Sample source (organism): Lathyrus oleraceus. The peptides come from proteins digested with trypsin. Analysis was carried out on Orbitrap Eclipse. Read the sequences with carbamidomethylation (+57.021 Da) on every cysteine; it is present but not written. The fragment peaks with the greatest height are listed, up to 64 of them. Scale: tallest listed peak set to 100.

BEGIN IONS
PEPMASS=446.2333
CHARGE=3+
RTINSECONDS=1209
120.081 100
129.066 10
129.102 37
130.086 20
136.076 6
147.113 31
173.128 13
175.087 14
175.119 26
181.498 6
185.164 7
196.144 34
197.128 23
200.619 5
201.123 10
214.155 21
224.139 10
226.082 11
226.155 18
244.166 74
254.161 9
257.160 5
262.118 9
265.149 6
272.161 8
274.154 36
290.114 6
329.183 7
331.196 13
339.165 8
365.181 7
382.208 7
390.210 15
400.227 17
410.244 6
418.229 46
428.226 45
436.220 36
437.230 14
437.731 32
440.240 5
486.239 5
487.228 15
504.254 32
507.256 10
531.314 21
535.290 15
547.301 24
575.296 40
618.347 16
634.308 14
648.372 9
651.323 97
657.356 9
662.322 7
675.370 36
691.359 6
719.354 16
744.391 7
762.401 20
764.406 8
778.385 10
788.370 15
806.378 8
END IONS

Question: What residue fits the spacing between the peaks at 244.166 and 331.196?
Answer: For a gap of 87.030, the match is serine (S), with residue mass 87.032.

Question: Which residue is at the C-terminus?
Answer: K, that is, lysine.

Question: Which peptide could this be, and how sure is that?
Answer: {"PRSSFSGSLSSPK": "99%"}

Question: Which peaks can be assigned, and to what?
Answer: 147.11: y1+ | 244.17: y2+ | 331.20: y3+ | 418.23: y4+ | 531.31: y5+ | 618.35: y6+ | 675.37: y7+ | 762.40: y8+ | 254.16: b2+ | 428.23: b4+ | 575.30: b5+ | 662.32: b6+ | 719.35: b7+ | 806.38: b8+ | 129.10: y1-H2O+ | 130.09: y1-NH3+ | 226.16: y2-H2O+ | 257.16: y5-H2O++ | 657.36: y7-H2O+ | 329.18: y7-H2O++ | 744.39: y8-H2O+ | 788.37: b8-H2O+ | 547.30: a5+ | 778.39: a8+ | 173.13: SL-CO internal | 201.12: SL internal | 120.08: immonium F
Probable co-eluting peptide: QIFNTNR [z=2] - 175.12: y1+ | 390.21: y3+ | 504.25: y4+ | 651.32: y5+ | 764.41: y6+